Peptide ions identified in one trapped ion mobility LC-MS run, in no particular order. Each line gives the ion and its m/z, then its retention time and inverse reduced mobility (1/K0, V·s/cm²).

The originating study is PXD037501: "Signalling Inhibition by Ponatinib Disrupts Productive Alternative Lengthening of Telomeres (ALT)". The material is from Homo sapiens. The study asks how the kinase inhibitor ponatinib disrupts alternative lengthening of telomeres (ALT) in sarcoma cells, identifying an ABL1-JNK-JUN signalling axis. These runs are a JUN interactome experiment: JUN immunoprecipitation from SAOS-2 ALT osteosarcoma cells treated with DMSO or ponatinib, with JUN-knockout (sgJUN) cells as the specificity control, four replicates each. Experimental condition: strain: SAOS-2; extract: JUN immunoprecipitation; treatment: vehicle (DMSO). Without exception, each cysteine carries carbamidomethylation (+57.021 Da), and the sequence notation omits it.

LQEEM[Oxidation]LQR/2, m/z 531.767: 15.5 min, 1/K0 0.805
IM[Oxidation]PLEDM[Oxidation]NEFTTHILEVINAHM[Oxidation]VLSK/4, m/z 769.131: 80.4 min, 1/K0 0.951
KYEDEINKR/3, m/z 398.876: 9.6 min, 1/K0 0.673
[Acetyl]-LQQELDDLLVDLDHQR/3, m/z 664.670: 84.9 min, 1/K0 0.890
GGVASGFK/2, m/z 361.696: 12.3 min, 1/K0 0.671
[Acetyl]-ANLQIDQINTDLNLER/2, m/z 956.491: 75.2 min, 1/K0 1.102
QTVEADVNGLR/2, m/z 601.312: 28.3 min, 1/K0 0.870
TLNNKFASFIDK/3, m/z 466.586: 41.8 min, 1/K0 0.696
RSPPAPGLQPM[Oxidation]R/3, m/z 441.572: 14.5 min, 1/K0 0.748
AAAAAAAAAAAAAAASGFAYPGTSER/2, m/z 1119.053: 76.0 min, 1/K0 1.215
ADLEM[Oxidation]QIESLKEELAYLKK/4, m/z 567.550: 77.8 min, 1/K0 0.785
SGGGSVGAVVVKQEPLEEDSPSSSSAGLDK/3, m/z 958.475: 43.1 min, 1/K0 1.000